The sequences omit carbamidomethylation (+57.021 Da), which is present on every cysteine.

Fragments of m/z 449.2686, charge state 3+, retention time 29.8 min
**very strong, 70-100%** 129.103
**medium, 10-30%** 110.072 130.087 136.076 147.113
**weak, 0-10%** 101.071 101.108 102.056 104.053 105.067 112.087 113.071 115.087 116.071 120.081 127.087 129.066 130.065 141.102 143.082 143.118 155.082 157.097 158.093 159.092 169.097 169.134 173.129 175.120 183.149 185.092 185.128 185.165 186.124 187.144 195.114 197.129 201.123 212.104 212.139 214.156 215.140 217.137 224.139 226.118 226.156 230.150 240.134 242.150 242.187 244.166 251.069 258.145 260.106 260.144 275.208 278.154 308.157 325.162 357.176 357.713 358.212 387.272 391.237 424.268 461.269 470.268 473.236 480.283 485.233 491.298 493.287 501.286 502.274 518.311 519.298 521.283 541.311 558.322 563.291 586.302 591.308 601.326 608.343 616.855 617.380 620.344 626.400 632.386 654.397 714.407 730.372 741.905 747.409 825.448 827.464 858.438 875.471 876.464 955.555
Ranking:
* IKTKQDIQIMK (confidence 99%)
Precursor error: +3.0 ppm | From protein: Serine protease inhibitor Kazal-type 4 (SPINK4, O60575) | Organism: Homo sapiens
Ion assignments: immonium Q (101.071) | immonium K (101.108) | immonium M (104.053) | y1-H2O (129.103) | y1-NH3 (130.087) | y1 (147.113) | b2 (242.187) | y2-H2O (260.144) | y2 (278.154) | internal QDI (357.176) | b6^2+ (357.713) | internal TKQ (358.212) | y3 (391.237) | internal TKQD (473.236) | internal QDIQ (485.233) | y8-H2O^2+ (493.287) | y4-H2O (501.286) | y4 (519.298) | y10-NH3^2+ (608.343) | y10^2+ (616.855) | y5 (632.386) | b6 (714.407) | y6-NH3 (730.372) | y6 (747.409) | y7-NH3 (858.438) | y7 (875.471) | b8 (955.555)

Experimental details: Origin (species): Homo sapiens. Sample details: material: colon mucosa biopsy; clinical group: rheumatoid arthritis, gastrointestinal healthy; method: label-free LC-MS/MS, Q Exactive Plus, positive DDA. The proteins had been digested by trypsin. How were the ions fragmented? By HCD.